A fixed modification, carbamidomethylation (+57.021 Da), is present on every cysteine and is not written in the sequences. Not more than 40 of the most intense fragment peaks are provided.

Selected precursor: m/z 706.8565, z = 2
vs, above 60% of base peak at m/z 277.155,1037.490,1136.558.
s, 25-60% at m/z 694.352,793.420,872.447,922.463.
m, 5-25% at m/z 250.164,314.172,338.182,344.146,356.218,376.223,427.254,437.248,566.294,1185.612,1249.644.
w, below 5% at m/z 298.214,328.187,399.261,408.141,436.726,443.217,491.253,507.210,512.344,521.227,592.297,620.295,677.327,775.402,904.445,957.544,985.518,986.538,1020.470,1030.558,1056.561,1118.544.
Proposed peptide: YLVDEVQEVYR (firm, 99%)
Elemental formula: C64H97N15O21; Theoretical neutral mass: 1411.6983 Da; Intensity explained: 75%; Backbone bonds with an ion: 9 of 10; Protein's organism: Myxococcus xanthus; Precursor neutral mass: 1411.698 Da; Residues the ladder does not order: Y10-R11
Ion assignments: 338.182: y2 +YR; 437.248: y3 +V; 566.294: y4 +E; 694.352: y5 +Q; 793.420: y6 +V; 922.463: y7 +E; 1037.490: y8 +D; 1136.558: y9 +V; 1249.644: y10 +L; 277.155: b2 +YL; 376.223: b3 +V; 491.253: b4 +D; 620.295: b5 +E; 677.327: y5-NH3; 904.445: y7-H2O; 1020.470: y8-NH3; 1118.544: y9-H2O; 592.297: a5; 328.187: int(LVD); 344.146: int(VDE); 443.217: int(VDEV)
Apparently also in the isolation window: ILEALPGSEVEVR [z=2] - 356.218: b3; 427.254: b4; 872.447: y8; 1185.612: y11

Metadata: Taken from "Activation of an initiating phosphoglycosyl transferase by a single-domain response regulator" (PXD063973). Sample origin: Myxococcus xanthus DK 1622. Sample conditions: strain: DK1622 background; material: cells. The peptides come from proteins digested with trypsin. The measurements used Orbitrap Exploris 480 as the mass spectrometer and HCD for fragmentation.